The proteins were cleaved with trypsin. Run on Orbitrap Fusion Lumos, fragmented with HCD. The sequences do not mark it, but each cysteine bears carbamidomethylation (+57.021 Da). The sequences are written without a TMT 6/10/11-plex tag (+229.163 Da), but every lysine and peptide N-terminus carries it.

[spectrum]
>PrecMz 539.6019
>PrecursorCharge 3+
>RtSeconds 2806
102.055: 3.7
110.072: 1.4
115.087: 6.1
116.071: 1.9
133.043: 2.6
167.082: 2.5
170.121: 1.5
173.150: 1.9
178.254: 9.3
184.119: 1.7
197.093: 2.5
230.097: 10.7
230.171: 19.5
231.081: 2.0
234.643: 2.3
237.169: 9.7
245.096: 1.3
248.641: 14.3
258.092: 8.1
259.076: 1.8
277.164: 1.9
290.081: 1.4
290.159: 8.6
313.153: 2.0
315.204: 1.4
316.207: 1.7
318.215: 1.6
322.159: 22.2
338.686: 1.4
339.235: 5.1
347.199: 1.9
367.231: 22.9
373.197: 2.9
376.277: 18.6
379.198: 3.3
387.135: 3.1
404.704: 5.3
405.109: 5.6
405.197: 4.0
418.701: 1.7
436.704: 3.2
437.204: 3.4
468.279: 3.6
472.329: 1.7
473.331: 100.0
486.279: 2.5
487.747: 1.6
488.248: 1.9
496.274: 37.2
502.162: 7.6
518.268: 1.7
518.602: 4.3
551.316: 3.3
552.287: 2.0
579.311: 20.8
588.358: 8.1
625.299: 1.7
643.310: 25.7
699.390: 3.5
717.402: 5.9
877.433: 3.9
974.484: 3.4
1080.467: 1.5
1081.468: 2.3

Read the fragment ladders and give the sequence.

The 3+ precursor at m/z 539.6019 corresponds to a neutral mass of 1615.784 Da.

Stepping through the y ions from the C-terminus, beginning from water plus a proton (19.018):
y1 376.277: +357.259 = K(+229.16)
y2 473.331: +97.054 = P
y3 588.358: +115.027 = D
y4 717.402: +129.044 = perhaps E
y5 877.433: +160.031 = C(+57.02)
y6 974.484: +97.051 = P
What remains between the final y ion and the whole peptide (MH+)? 642.31 = residues left unassigned

The b-ion series, read from the N-terminus, with a start of 1.007 (one proton):
b1 367.231: +366.224 = H with the terminal +229.16
b2 496.274: +129.043 = E
b3 643.310: +147.036 = M(+15.99)

Result: HEM[Oxidation]PC<129.044>DPK, incomplete where a mass is shown.

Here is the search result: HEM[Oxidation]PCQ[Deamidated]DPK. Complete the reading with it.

Q[Deamidated] weighs 129.043, for the gap of 129.044.
Calculated mass 1615.774 Da; observed 1615.784 Da.

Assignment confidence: very strong
Peak annotations: 102.06 -> Imm-E, 110.07 -> Imm-H, 133.04 -> Imm-C(cam), 184.12 -> b(1) 2+, 230.10 -> internal PC-CO, 230.17 -> cleaved tag, 237.17 -> y(2) 2+, 245.10 -> internal M[Oxidation]P, 248.64 -> b(2) 2+, 258.09 -> internal PC, 290.08 -> internal CQ[Deamidated], 313.15 -> b(3)-H2O 2+, 322.16 -> b(3) 2+, 339.24 -> a(1), 367.23 -> b(1), 376.28 -> y(1), 387.14 -> internal PCQ[Deamidated], 405.11 -> internal CQ[Deamidated]D, 468.28 -> a(2), 473.33 -> y(2), 487.75 -> y(6) 2+, 488.25 -> y(6) 2+ isotope, 496.27 -> b(2), 502.16 -> internal PCQ[Deamidated]D, 518.27 -> parent-CH4SO 3+, 579.31 -> b(3)-CH4SO, 588.36 -> y(3), 625.30 -> b(3)-H2O, 643.31 -> b(3), 699.39 -> y(4)-H2O, 717.40 -> y(4), 877.43 -> y(5), 974.48 -> y(6), 1080.47 -> b(7)-CH4SO